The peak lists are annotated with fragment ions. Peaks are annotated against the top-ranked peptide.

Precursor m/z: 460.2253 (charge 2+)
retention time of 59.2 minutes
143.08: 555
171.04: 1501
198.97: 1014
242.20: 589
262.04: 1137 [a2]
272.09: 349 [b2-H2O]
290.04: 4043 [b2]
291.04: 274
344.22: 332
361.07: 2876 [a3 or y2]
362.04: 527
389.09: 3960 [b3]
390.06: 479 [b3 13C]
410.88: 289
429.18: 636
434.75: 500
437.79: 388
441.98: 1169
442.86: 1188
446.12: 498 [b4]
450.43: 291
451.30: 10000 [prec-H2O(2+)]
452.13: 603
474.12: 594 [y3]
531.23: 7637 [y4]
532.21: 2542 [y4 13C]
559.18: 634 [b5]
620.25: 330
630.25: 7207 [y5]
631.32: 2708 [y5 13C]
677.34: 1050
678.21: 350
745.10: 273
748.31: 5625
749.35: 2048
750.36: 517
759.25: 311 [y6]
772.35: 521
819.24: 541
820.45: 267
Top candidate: C(+57.02)EVGLWR
How sure: near certain
Formula: C40H62N12O11S
Mass error: -2.3 ppm
Backbone bonds with an ion: 5 of 6

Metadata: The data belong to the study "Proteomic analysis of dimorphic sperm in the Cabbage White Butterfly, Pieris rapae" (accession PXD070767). The sample analysed here came from Pieris rapae rapae. Protease for the digest: trypsin. Spectra from Orbitrap Fusion Lumos, fragmentation method CID. Fragment masses are of low resolution, good to about 0.5 m/z.